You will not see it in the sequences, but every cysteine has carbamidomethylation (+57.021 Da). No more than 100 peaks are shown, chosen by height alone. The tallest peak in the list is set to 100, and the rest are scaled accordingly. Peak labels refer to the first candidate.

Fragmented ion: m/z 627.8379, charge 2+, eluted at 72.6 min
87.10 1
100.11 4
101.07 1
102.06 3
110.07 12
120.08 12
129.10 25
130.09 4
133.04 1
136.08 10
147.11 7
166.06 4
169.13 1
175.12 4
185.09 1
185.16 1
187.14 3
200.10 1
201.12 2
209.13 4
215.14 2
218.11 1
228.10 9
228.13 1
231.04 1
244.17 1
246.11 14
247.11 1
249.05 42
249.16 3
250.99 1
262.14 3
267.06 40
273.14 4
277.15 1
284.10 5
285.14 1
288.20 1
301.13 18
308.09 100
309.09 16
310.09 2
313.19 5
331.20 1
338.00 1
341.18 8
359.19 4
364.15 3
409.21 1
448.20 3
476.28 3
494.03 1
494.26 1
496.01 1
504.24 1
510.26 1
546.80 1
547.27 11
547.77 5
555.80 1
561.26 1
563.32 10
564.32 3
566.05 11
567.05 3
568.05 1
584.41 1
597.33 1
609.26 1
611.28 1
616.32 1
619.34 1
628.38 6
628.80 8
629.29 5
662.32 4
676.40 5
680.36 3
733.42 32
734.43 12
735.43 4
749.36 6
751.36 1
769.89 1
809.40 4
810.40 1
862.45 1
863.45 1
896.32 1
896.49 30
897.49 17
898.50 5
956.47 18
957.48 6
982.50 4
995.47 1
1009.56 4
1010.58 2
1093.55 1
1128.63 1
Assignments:
* 175.12 = y1+
* 288.20 = y2+
* 476.28 = y4+
* 563.32 = y5+
* 676.40 = y6+
* 733.42 = y7+
* 896.49 = y8+
* 1009.56 = y9+
* 246.11 = b3+
* 359.19 = b4+
* 546.80 = y10-H2O++
* 228.10 = b3-H2O+
* 341.18 = b4-H2O+
* 504.24 = b5-H2O+
* 561.26 = b6-H2O+
* 218.11 = a3+
* 331.20 = a4+
* 136.08 = Imm-Y
* 247.11 = b3+ M+1
* 564.32 = y5+ M+1
* 734.43 = y7+ M+1
* 735.43 = y7+ M+2
* 897.49 = y8+ M+1
Sequence: SGTLYGLSSTLR
Conf.: confident
Other candidates: none in contention
Mods: none
Formula: C54H91N15O19
Monoisotopic mass: 1253.6616 Da
Precursor error: -0.3 ppm
Backbone bonds with an ion: 8 of 11
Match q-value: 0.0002
Measured neutral mass: 1253.661 Da

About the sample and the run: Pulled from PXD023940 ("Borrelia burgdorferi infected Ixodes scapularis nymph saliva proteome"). Proteolysis was carried out with trypsin. Acquired on Q Exactive.